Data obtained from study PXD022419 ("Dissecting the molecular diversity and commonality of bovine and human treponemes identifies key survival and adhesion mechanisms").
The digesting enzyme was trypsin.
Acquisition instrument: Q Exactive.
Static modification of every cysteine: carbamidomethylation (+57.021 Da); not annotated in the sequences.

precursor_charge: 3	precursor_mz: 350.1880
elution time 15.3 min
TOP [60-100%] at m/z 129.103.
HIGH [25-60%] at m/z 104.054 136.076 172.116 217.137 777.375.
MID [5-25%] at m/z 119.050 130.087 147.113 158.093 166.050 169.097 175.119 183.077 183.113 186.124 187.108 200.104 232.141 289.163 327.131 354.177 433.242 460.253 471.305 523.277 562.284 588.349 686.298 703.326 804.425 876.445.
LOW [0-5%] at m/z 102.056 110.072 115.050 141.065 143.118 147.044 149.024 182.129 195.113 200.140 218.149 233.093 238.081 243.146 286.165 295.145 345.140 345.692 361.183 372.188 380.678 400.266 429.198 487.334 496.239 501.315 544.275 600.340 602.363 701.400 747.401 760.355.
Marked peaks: 129.103 y1-18, 104.054 M immonium, 217.137 a2, 147.113 y1, 804.425 y8, 130.087 y1-17, 562.284 y5, 433.242 y4, 327.131 internal ENT-18, 354.177 internal KEN-18, 102.056 E immonium, 345.692 y6^2+, 747.401 y7, 218.149 y2, 243.146 internal GGK, 345.140 internal ENT, 372.188 internal KEN, 200.140 y2-18, 544.275 y5-18
Candidates, best first:
1. MLGGKENTAK (confident)
Elemental formula: C43H77N13O15S
Monoisotopic mass: 1047.5383 Da
Precursor error: +3.7 ppm
Explained intensity: 48%
Observed mass: 1047.542 Da
Stretches of unproven order: M1-L2, N7-T8